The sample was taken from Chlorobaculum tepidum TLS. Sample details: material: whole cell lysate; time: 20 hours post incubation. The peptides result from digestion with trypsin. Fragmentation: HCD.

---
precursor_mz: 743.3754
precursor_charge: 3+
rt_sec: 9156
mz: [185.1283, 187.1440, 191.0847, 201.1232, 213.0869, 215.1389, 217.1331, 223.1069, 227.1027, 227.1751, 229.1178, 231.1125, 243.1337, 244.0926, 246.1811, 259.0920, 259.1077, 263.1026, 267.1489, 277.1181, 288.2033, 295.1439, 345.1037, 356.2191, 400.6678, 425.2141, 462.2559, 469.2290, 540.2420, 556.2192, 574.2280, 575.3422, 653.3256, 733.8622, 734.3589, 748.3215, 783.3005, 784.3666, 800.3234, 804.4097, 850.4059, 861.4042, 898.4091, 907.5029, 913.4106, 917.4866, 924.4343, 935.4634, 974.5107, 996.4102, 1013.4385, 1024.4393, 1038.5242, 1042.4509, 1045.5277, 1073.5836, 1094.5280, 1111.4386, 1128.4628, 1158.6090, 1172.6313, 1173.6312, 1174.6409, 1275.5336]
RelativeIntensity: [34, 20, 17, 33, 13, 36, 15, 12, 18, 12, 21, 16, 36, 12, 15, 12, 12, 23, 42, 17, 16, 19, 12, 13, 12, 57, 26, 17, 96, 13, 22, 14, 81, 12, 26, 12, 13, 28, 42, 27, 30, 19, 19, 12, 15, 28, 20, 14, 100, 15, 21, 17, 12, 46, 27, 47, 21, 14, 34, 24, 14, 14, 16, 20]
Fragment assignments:
y2 +VK: 246.18
y4 +TD: 462.26
y5 +L: 575.34
y7 +ND: 804.41
y8 +I: 917.49
y9 +G: 974.51
y10 +V: 1073.58
b5: 574.23
b7 +PE: 800.32
b8 +I: 913.41
b9 +E: 1042.45
b5-H2O: 556.22
b7-NH3: 783.30
b9-H2O: 1024.44
internal IEI: 356.22
internal PEIE: 469.23
Call: QAMENPEIEIVGINDLTDVK
Estimated probability: 99%
PTMs: none
Formula: C95H158N24O35S
Theoretical neutral mass: 2227.1042 Da
Mass error: +0.1 ppm
Matched intensity: 29%
Protein match: Glyceraldehyde-3-phosphate dehydrogenase (gapA, Q8KCE2)
Residues: 21-40
Species: Chlorobaculum tepidum
Observed mass: 2227.104 Da
Residues whose order the peaks leave open: Q1-N5, P6-E7, N14-D15, T17-D18, V19-K20